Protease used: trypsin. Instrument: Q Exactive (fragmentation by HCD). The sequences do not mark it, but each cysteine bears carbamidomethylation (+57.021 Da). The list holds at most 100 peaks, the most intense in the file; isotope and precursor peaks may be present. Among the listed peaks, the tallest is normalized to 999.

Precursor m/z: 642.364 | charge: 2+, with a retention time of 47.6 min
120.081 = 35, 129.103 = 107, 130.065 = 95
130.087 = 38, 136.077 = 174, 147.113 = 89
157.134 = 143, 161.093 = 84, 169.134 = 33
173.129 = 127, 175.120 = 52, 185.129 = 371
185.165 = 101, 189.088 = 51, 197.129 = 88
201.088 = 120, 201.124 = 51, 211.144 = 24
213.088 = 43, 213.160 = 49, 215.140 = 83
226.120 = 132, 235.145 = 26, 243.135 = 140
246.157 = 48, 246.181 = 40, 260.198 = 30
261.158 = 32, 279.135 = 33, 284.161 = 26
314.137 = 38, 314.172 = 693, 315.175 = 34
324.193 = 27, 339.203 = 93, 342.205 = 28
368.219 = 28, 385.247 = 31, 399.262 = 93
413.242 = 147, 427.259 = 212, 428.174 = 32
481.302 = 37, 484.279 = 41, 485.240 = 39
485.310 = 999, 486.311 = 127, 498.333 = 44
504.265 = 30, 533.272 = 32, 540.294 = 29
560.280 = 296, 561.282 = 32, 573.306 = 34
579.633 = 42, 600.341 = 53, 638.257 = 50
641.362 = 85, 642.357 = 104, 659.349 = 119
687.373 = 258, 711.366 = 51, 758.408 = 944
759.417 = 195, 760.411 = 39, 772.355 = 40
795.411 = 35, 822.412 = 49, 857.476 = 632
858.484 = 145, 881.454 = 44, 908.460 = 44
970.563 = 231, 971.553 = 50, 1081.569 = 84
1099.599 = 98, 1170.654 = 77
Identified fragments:
147.11 y1 +K
260.20 y2 +I
485.31 y4 +PQ
600.34 y5 +D
687.37 y6 +S
758.41 y7 +A
857.48 y8 +V
970.56 y9 +L
1099.60 y10 +E
1170.65 y11 +A
185.13 b2 +IA
314.17 b3 +E
427.26 b4 +L
129.10 y1-H2O
130.09 y1-NH3
157.13 a2
399.26 a4
185.17 int. LV-CO
201.09 int. AE
213.09 int. DP
213.16 int. LV
215.14 int. EL-CO
226.12 int. PQ
243.14 int. EL
324.19 int. ELV-H2O
339.20 int. PQI
342.21 int. ELV
413.24 int. AELV
315.18 b3+i
486.31 y4+i
759.42 y7+i
858.48 y8+i
Candidate peptides:
  IAELVASDPQIK	0.99
Formula: C57H98N14O19
Theoretical neutral mass: 1282.7133 Da
Bonds covered: 10 of 11